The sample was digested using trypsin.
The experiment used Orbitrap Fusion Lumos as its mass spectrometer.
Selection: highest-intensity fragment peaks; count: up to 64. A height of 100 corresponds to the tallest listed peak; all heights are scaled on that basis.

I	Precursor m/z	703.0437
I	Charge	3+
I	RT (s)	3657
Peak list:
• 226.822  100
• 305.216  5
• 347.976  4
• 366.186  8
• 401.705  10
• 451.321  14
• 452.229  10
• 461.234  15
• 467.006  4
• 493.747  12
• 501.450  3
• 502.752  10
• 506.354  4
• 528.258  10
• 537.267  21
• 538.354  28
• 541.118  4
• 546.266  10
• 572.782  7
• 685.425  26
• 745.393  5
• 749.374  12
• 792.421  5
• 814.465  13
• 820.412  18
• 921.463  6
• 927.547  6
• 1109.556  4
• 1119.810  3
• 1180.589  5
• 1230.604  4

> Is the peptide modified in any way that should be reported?
Yes. On the peptide: a TMTpro tag on the N-terminus and a TMTpro tag on K14.

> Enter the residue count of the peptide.
Residues: 14.

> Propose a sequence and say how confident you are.
[TMTpro]-NQDSATTSALEFSK[TMTpro]
Probability: 0.99
Runners-up: none

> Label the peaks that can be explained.
y2 538.354; y3 685.425; b5 820.412; y1 451.321; y4 814.465; b4 749.374; y5 927.547; b6 921.463; a5 792.421; b9 1180.589; whole tag 305.216; b8 1109.556

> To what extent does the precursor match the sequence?
+0.1 ppm, based on a calculated m/z of 703.0436.

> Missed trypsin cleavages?
Zero missed sites.